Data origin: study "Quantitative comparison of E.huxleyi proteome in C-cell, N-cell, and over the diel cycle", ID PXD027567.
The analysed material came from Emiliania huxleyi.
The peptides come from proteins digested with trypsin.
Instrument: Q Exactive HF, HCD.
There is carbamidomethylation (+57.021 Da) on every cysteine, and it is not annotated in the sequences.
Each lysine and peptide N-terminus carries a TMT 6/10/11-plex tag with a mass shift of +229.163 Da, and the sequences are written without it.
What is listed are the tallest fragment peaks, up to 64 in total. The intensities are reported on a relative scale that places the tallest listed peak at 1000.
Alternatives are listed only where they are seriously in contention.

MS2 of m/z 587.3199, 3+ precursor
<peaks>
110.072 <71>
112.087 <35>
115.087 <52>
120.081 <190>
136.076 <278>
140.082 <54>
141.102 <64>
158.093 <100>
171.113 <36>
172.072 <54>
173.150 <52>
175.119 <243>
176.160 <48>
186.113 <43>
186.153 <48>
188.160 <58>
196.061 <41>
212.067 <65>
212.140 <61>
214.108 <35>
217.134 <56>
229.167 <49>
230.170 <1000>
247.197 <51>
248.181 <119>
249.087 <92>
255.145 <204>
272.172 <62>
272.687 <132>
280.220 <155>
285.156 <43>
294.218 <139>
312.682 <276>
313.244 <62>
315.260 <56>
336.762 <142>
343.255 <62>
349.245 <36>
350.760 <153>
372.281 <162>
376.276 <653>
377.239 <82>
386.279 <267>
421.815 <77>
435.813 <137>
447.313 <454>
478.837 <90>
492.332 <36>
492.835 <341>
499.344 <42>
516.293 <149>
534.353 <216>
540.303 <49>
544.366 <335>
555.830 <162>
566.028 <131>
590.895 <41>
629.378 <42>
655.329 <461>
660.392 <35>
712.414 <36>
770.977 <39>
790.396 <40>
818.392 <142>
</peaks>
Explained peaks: {"376.276": "y1", "447.313": "y2", "544.366": "y3", "272.687": "y3(2+)", "377.239": "b1", "540.303": "b2", "655.329": "b3", "818.392": "b4", "349.245": "a1", "790.396": "a4", "285.156": "internal-IGN", "120.081": "immonium F", "136.076": "immonium Y", "230.170": "cleaved tag"}
Hits:
1. FYDYIGNNPAK - very high, 99%
Modifications: only the fixed ones; Elemental formula: C77[13C]8H124N16[15N]2O22; Monoisotopic mass: 1758.9347 Da; Error: +1.8 ppm; Share of listed intensity explained: 45%; Bond coverage: 7 of 10; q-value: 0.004; Stretches of unproven order: I5-N8